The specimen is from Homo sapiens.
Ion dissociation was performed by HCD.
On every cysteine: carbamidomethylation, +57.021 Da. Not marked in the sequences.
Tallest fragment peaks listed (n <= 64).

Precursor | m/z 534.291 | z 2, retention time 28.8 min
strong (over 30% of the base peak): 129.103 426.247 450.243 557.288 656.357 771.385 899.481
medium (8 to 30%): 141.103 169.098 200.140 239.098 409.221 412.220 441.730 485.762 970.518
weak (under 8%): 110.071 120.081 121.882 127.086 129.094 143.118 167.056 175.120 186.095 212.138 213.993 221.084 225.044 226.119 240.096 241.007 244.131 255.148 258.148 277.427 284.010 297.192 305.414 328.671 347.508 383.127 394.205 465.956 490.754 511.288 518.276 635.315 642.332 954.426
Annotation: 175.120 y1 +R, 426.247 y4 +PGP, 557.288 y5 +M, 656.357 y6 +V, 771.385 y7 +D, 899.481 y8 +K, 450.243 y8 2+, 970.518 y9 +A, 485.762 y9 2+, 169.098 b2 +PA, 297.192 b3 +K, 412.220 b4 +D, 511.288 b5 +V, 642.332 b6 +M, 255.148 y2-NH3, 409.221 y4-NH3, 441.730 y8-NH3 2+, 394.205 b4-H2O, 141.103 a2, 200.140 internal-AK, 244.131 internal-KD
Best match: PAKDVMPGPR
ID confidence: near certain
Elemental formula: C46H78N14O13S
Backbone bonds with an ion: 7 of 9
Source protein: Adhesion G protein-coupled receptor E5 (ADGRE5, P48960)
Neutral mass: 1066.567 Da